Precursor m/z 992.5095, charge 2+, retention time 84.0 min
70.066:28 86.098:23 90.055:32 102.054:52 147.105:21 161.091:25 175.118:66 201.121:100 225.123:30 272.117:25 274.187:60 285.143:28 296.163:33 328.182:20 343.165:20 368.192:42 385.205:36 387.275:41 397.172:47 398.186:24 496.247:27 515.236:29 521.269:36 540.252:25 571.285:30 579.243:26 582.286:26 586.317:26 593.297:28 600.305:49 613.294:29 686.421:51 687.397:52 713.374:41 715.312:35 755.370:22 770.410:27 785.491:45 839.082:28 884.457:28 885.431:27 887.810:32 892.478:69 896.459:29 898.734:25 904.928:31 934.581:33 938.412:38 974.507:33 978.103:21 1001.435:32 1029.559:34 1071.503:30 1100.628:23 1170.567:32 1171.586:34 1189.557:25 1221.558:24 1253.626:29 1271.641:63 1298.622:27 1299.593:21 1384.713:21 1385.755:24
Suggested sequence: TVVGDQLGDAGGEVGELLVR - 90%
Mods: none
Monoisotopic mass: 1983.0273 Da
Mass error: -11.5 ppm
Bonds covered: 10 of 19
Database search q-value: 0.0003
From protein: Acyl-CoA synthetase (faa1, I3R642)
Residues the ladder does not order: T1-V2, V3-Q6, A10-E13, G15-L17
Assigned peaks:
- immonium L/I, 86.10
- immonium E, 102.05
- y1, 175.12
- b2, 201.12
- y2, 274.19
- y3, 387.28
- b6-H2O, 582.29
- b6, 600.31
- y6, 686.42
- b7, 713.37
- b8, 770.41
- y7, 785.49
- b9, 885.43
- y18++, 892.48
- y13-H2O, 1253.63
- y13, 1271.64
- b14, 1298.62

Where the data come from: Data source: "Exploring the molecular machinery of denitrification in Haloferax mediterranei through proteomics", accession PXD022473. Organism(s): Haloferax mediterranei ATCC 33500. Proteolysis: trypsin. Peptide fragmentation: CID.